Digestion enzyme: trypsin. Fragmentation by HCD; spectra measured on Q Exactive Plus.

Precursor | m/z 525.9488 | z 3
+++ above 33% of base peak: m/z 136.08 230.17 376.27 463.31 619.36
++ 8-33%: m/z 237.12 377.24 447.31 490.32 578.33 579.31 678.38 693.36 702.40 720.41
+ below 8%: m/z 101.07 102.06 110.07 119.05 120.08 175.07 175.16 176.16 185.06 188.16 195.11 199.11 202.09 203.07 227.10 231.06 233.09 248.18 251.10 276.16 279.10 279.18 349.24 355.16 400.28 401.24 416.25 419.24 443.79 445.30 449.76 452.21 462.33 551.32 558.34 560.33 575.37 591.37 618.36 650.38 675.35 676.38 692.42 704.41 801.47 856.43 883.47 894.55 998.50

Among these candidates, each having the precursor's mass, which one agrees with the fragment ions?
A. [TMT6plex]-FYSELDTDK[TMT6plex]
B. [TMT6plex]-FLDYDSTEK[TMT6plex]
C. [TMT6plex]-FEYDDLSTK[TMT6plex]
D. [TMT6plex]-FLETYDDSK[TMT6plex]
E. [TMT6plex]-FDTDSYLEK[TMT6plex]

Choose D, [TMT6plex]-FLETYDDSK[TMT6plex]. Matched b and y ions by option: 2 for A, 3 for B, 2 for C, 11 for D and 2 for E.

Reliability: almost certain
Interpreted peaks: imm. E = 102.06 | imm. F = 120.08 | imm. Y = 136.08 | internal DS-CO = 175.07 | internal DS-H2O = 185.06 | internal DS = 203.07 | intact tag = 230.17 | internal DD = 231.06 | internal YD-CO = 251.10 | internal YD = 279.10 | a1 = 349.24 | y1 = 376.27 | b1 = 377.24 | y2-H2O = 445.30 | a2 = 462.33 | y2 = 463.31 | b2 = 490.32 | y3-H2O = 560.33 | y3 = 578.33 | a3 = 591.37 | b3 = 619.36 | y4-H2O = 675.35 | y4 = 693.36 | b4-H2O = 702.40 | b4 = 720.41 | y5 = 856.43 | b5 = 883.47 | b6 = 998.50